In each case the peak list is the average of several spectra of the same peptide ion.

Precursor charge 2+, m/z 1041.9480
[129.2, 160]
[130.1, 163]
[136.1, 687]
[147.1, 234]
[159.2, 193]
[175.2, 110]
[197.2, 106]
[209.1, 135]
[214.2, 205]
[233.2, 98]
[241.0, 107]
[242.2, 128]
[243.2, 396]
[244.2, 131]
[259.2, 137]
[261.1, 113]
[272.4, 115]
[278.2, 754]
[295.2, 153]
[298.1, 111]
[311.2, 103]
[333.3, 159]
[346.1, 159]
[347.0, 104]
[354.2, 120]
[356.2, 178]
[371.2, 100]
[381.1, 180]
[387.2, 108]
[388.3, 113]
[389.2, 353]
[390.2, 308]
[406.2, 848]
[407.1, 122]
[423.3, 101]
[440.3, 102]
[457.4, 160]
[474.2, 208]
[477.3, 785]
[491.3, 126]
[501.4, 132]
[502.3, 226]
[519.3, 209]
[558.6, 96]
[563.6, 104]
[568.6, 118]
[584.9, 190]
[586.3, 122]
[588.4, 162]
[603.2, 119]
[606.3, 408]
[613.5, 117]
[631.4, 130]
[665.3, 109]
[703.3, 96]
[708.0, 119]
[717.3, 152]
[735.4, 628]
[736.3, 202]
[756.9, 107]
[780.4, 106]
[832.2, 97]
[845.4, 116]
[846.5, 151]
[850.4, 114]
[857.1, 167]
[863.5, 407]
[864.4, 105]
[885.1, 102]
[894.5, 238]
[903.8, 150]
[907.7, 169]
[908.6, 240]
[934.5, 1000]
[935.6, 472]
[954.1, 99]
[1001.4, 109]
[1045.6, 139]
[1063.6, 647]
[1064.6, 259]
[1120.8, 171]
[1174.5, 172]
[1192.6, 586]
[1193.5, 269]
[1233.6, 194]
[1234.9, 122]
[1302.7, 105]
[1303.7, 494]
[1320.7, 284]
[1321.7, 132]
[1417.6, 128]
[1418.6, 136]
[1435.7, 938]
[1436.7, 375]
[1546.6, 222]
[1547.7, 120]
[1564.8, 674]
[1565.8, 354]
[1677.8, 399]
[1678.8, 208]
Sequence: YNQLEDQEEAQEESGWK
Estimated confidence: 99%
Modified residues: none
Molecular formula: C88H127N23O36
Calculated mass: 2081.8814 Da
Intensity explained: 61%
Backbone bonds with an ion: 14 of 16
Order taken from the database: Y1-N2, S14-G15
Peak labels:
m/z 147.1: y1
m/z 333.3: y2
m/z 477.3: y4
m/z 606.3: y5
m/z 735.4: y6
m/z 863.5: y7
m/z 934.5: y8
m/z 1063.6: y9
m/z 1192.6: y10
m/z 1320.7: y11
m/z 1435.7: y12
m/z 1564.8: y13
m/z 1677.8: y14
m/z 278.2: b2
m/z 406.2: b3
m/z 519.3: b4
m/z 129.2: y1-H2O
m/z 130.1: y1-NH3
m/z 588.4: y5-H2O
m/z 846.5: y7-NH3
m/z 1045.6: y9-H2O
m/z 1303.7: y11-NH3
m/z 1418.6: y12-NH3
m/z 261.1: b2-NH3
m/z 388.3: b3-H2O
m/z 389.2: b3-NH3
m/z 501.4: b4-H2O
m/z 502.3: b4-NH3
m/z 631.4: b5-NH3
m/z 491.3: a4
m/z 159.2: imm. W
m/z 407.1: b3 isotope
m/z 736.3: y6 isotope
m/z 864.4: y7 isotope
m/z 935.6: y8 isotope
m/z 1064.6: y9 isotope
m/z 1193.5: y10 isotope
m/z 1321.7: y11 isotope
m/z 1436.7: y12 isotope
m/z 1565.8: y13 isotope
m/z 1678.8: y14 isotope

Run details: In terms of species, the sample is from Zea mays. Peptides were fragmented with HCD. Fragments were measured at unit resolution, so match them within 0.5 m/z.